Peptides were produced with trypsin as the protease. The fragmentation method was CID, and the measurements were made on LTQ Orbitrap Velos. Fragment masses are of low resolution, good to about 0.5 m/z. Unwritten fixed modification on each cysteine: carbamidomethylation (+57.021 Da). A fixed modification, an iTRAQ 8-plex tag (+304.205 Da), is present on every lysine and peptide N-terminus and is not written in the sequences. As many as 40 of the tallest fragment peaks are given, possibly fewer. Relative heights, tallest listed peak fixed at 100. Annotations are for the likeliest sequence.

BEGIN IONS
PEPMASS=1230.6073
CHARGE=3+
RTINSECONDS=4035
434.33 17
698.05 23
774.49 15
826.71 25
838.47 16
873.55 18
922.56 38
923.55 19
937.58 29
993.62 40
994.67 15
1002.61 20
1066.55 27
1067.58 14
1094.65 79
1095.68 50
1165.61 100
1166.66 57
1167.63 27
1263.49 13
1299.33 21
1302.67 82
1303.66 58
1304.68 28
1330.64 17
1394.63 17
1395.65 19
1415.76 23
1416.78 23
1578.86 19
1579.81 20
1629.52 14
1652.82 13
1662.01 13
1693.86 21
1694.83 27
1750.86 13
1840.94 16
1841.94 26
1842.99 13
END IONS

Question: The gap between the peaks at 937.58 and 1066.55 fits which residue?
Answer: Difference 128.97, in line with glutamate (E) (residue mass 129.04).

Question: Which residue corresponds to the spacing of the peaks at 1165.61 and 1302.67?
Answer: The match is histidine (H): gap 137.06, residue mass 137.06.

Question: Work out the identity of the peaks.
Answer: y8 at 922.56, y9 at 993.62, y10 at 1094.65, y11 at 1165.61, y12 at 1302.67, y13 at 1415.76, y14 at 1578.86, y15 at 1693.86, y16 at 1840.94, b1 at 434.33, b4 at 838.47, b5 at 937.58, b6 at 1066.55, b9 at 1394.63, b9(2+) at 698.05, b12 at 1750.86, b18(2+) or b8-H2O at 1263.49, y8+i at 923.55, y9+i at 994.67, b6+i at 1067.58, y10+i at 1095.68, y11+i at 1166.66, y12+i at 1303.66, y13+i at 1416.78, y14+i at 1579.81, y15+i at 1694.83

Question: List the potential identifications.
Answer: EM[Oxidation]QEVETNLQEVVFDYLHATAYQNTALGR (0.99)

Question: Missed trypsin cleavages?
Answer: Zero.